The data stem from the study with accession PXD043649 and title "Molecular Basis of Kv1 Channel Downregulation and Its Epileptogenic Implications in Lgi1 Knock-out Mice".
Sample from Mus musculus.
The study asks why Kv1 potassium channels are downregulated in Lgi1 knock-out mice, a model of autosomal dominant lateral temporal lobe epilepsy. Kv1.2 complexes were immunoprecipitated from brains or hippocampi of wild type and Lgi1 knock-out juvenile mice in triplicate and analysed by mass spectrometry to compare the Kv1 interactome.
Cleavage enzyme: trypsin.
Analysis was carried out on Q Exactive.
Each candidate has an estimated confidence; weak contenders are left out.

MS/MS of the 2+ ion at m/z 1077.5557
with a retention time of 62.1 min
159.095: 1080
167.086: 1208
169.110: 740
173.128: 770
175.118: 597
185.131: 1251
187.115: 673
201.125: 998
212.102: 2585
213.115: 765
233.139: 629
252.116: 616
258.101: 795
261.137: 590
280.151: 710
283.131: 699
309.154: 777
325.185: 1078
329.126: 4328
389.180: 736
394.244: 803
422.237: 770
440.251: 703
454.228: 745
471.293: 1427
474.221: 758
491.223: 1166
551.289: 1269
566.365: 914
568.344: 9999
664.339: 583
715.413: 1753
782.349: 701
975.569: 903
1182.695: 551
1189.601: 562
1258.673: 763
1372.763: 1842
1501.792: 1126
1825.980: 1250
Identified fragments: 471.293 (y4), 568.344 (y5), 715.413 (y6), 975.569 (y8), 1372.763 (y13), 1501.792 (y14), 1825.980 (y17), 329.126 (b3), 782.349 (b7), 212.102 (internal-PN), 309.154 (internal-PPN), 325.185 (internal-PNL), 422.237 (internal-PPNI), 454.228 (internal-PNLE)
Sequence: C(+57.02)PAPNLEGGPSVFIFPPNIK
Chance of being right: 90%
Calculated monoisotopic mass: 2153.0979 Da; Error: -0.5 ppm; Explained intensity: 58%; Bond coverage: 7 of 19; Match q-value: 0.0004; Neutral mass: 2153.097 Da; Order not shown by the fragments: C1-A3, P4-L6, G8-V12, F13-I14, P17-K20